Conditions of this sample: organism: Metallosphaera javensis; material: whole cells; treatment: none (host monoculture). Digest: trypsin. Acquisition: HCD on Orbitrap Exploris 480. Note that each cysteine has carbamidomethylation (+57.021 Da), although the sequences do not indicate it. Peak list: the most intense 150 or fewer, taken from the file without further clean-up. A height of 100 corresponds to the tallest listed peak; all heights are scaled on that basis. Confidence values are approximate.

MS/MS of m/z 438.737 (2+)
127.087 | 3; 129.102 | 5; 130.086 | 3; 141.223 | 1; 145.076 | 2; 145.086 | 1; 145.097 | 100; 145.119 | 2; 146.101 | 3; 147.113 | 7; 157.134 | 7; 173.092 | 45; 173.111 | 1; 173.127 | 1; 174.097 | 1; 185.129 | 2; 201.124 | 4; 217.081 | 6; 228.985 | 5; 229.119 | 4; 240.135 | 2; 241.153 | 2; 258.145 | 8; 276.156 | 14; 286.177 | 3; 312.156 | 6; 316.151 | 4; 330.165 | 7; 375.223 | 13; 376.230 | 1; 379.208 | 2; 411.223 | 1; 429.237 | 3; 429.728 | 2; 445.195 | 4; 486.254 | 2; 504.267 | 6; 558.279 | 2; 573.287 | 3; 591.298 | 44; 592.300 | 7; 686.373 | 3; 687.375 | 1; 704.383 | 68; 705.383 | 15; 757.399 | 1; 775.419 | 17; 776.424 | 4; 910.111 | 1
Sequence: TALSEVEK (confidence 0.99)
PTMs: none
Elemental formula: C37H65N9O15
Bonds covered: 7 of 7
Residues whose order the peaks leave open: none
Matched peaks:
- y1-H2O, 129.102
- y1-NH3, 130.086
- a2, 145.097
- a2 13C, 146.101
- y1, 147.113
- int. AL-CO, 157.134
- b2, 173.092
- int. LS-CO, 173.127
- b2 13C, 174.097
- int. AL, 185.129
- int. LS, 201.124
- int. SE, 217.081
- int. EV, 229.119
- y2-H2O, 258.145
- y2, 276.156
- b3, 286.177
- int. LSE-H2O, 312.156
- int. SEV, 316.151
- int. LSE, 330.165
- y3, 375.223
- y3 13C, 376.230
- y7-H2O 2+, 379.208
- int. LSEV, 429.237
- precursor-H2O 2+, 429.728
- int. SEVE, 445.195
- y4-H2O, 486.254
- y4, 504.267
- y5-H2O, 573.287
- y5, 591.298
- y5 13C, 592.300
- y6-H2O, 686.373
- y6-H2O 13C, 687.375
- y6, 704.383
- y6 13C, 705.383
- y7, 775.419
- y7 13C, 776.424